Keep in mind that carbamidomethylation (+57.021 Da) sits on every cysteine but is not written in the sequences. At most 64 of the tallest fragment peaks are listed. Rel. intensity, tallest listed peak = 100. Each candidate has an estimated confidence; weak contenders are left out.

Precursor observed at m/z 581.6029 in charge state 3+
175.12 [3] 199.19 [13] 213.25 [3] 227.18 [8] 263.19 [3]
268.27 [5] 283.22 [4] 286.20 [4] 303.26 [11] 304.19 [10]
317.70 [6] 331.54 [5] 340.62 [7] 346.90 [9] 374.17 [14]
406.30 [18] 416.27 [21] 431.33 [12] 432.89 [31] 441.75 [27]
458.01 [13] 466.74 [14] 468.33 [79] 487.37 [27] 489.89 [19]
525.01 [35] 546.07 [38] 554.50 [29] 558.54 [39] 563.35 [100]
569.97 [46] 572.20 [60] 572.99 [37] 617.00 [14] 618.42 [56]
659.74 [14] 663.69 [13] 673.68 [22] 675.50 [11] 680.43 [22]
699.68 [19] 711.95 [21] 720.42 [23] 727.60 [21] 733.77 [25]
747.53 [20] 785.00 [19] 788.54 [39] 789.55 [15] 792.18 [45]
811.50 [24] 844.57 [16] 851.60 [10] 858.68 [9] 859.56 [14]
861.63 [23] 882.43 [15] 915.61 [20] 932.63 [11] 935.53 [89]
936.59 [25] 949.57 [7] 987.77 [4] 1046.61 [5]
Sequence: M(ox)RQTFMANESNIER
ID confidence: 0.80
Other contenders: MRQTFM(ox)ANESNIER, 0.15
Species: Staphylococcus aureus
Observed mass: 1741.787 Da
Explained peaks for the first candidate: 175.12 -> y1 | 618.42 -> y5 | 747.53 -> y6 | 861.63 -> y7 | 431.33 -> y7²⁺ | 932.63 -> y8 | 466.74 -> y8²⁺ | 680.43 -> b5 | 340.62 -> b5²⁺ | 811.50 -> b6 | 406.30 -> b6²⁺ | 882.43 -> b7 | 441.75 -> b7²⁺ | 563.35 -> b9²⁺ | 785.00 -> b13²⁺ | 458.01 -> y8-H2O²⁺ | 1046.61 -> y9-NH3 | 432.89 -> b7-H2O²⁺ | 489.89 -> b8-H2O²⁺ | 554.50 -> b9-H2O²⁺ | 720.42 -> y12²⁺ or b12²⁺

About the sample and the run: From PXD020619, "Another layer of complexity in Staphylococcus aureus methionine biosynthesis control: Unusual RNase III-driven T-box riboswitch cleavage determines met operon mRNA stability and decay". Biological source: Staphylococcus aureus subsp. aureus str. Newman. The sample: strain: Newman; material: cells; medium: chemically defined medium without methionine; treatment: methionine addition after methionine deprivation; dose: 10 mM methionine. Digestion was done with trypsin. Fragment masses are of low resolution, good to about 0.5 m/z.